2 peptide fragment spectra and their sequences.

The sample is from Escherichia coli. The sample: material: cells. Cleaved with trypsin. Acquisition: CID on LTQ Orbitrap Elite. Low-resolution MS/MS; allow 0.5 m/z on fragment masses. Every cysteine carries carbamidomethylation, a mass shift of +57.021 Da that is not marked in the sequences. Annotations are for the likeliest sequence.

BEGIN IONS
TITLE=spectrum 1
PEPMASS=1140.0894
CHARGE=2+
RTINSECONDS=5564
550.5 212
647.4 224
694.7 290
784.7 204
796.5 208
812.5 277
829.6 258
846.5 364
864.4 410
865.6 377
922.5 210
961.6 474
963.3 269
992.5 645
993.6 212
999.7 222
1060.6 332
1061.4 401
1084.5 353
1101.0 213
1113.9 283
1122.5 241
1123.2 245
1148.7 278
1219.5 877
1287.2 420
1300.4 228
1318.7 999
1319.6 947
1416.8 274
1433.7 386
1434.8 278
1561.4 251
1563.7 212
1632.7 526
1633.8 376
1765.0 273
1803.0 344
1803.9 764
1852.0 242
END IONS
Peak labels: 647.4 [y7]; 846.5 [y9]; 864.4 [b8]; 961.6 [y10]; 992.5 [b10]; 993.6 [b10 M+1]; 1060.6 [y11]; 1148.7 [b12]; 1219.5 [b13]; 1318.7 [b14]; 1319.6 [b14 M+1]; 1416.8 [b15-NH3]; 1433.7 [b15]; 1434.8 [b15 M+1]; 1632.7 [b17]; 1633.8 [b17 M+1]; 1765.0 [y19]; 1803.0 [b19]; 1852.0 [y20]
Assignment: KVSISTTM[Oxidation]GAGVAVDQAGLSASVN - probable
Chemical formula: C94H163N27O36S
Cleavages seen: 10 of 23

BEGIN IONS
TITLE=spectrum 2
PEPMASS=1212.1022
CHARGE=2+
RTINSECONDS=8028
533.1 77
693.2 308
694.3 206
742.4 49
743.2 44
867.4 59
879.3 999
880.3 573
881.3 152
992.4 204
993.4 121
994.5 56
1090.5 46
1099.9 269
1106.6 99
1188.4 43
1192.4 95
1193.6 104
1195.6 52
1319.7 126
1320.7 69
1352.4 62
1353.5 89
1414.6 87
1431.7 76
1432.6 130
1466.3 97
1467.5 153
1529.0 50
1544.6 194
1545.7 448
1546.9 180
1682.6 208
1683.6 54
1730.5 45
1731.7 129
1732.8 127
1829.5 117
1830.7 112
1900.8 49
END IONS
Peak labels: 533.1 [y4]; 693.2 [y5]; 742.4 [b7]; 879.3 [y6]; 880.3 [y6 M+1]; 992.4 [y7]; 993.4 [y7 M+1]; 1192.4 [y9]; 1352.4 [y10]; 1414.6 [b13-NH3]; 1431.7 [b13]; 1544.6 [b14]
Assignment: IIPVTAFSQNCSLIWCEQTR - probable
Chemical formula: C106H167N29O32S2
Cleavages seen: 7 of 19